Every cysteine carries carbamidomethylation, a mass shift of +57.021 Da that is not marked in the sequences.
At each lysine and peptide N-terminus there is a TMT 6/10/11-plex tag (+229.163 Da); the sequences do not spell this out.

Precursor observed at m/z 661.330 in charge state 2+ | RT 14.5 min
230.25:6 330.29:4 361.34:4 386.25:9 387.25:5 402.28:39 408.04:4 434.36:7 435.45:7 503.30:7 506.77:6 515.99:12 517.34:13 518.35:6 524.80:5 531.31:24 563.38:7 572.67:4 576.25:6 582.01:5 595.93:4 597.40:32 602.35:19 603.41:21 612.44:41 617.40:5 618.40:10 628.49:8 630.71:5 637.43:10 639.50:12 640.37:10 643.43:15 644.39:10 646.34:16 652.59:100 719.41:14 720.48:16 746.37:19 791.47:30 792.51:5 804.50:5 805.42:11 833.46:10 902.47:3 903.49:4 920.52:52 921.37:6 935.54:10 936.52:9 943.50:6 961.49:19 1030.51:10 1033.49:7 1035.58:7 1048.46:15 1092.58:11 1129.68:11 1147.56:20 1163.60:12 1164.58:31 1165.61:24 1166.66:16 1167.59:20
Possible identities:
- GDESQSQSVR (confident, 99%)
PTMs: only the fixed ones | Bonds covered: 9 of 9 | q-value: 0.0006 | Protein: Target of EGR1 protein 1 (TOE1, Q96GM8) | Protein positions: 165-174 | Stretches of unproven order: none
Peaks accounted for:
361.34  y3
402.28  b2
503.30  a3
531.31  b3
576.25  y5
618.40  b4
652.59  parent-H2O(2+)
746.37  b5
791.47  y7
792.51  y7 M+1
805.42  a6
833.46  b6
902.47  y8-H2O
903.49  y8-NH3
920.52  y8
921.37  y8 M+1
943.50  b7-H2O
961.49  b7
1030.51  b8-H2O
1035.58  y9
1048.46  b8
1147.56  b9

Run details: Derived from Homo sapiens. For digestion, trypsin was used. Fragmentation was carried out by CID, with Orbitrap Fusion Lumos as the instrument. Expect fragment mass errors of up to 0.5 m/z.